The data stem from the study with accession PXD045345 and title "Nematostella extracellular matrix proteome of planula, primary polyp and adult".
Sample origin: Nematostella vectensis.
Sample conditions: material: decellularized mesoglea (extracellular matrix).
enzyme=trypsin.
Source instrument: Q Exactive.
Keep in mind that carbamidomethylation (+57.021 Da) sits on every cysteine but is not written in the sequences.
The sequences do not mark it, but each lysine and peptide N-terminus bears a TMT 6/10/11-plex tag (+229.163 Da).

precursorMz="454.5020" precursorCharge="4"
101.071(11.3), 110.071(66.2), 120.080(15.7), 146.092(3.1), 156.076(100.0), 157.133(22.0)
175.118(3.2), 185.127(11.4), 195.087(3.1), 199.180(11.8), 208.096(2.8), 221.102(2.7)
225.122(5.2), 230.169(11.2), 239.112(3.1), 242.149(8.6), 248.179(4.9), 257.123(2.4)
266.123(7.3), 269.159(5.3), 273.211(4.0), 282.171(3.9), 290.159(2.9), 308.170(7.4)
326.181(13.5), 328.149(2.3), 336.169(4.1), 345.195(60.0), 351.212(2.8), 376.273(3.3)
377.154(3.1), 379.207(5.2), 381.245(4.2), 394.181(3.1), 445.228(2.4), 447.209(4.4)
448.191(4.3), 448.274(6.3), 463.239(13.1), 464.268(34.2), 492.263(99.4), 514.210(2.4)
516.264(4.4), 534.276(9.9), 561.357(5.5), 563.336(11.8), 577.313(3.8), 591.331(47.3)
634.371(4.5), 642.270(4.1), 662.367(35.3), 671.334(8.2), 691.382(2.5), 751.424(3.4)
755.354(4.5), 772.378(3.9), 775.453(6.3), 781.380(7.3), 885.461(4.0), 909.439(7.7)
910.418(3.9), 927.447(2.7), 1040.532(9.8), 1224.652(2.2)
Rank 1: DFVALLQQHAHGLH
Match probability: 0.99
Alternative assignments: none found
Mods: only the fixed ones
Calculated mass: 1813.9790 Da
Explained intensity: 84%
Bond coverage: 12 of 13
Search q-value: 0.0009
Protein match: Uncharacterized protein (NEMVEDRAFT_v1g241481, A7RY46)
Location: 260-273
Protein's organism: Nematostella vectensis
Neutral mass: 1813.979 Da
Residues the ladder does not order: none
Fragment annotation: 101.071: immonium Q, 110.071: immonium H, 120.080: immonium F, 156.076: y1, 157.133: int(AL-CO), 185.127: int(AL), 195.087: int(HG), 230.169: cleaved tag, 242.149: int(LQ), 257.123: int(QQ), 266.123: int(QH), 269.159: y2, 308.170: y3-H2O, 326.181: y3, 336.169: y6(2+), 345.195: b1, 379.207: int(AHGL), 394.181: int(QQH), 445.228: y4-H2O, 463.239: y4, 464.268: a2, 492.263: b2, 534.276: y5, 563.336: a3, 577.313: y10(2+), 591.331: b3, 634.371: a4, 662.367: b4, 671.334: y6, 775.453: b5, 910.418: y8-NH3, 927.447: y8, 1040.532: y9, 1224.652: y11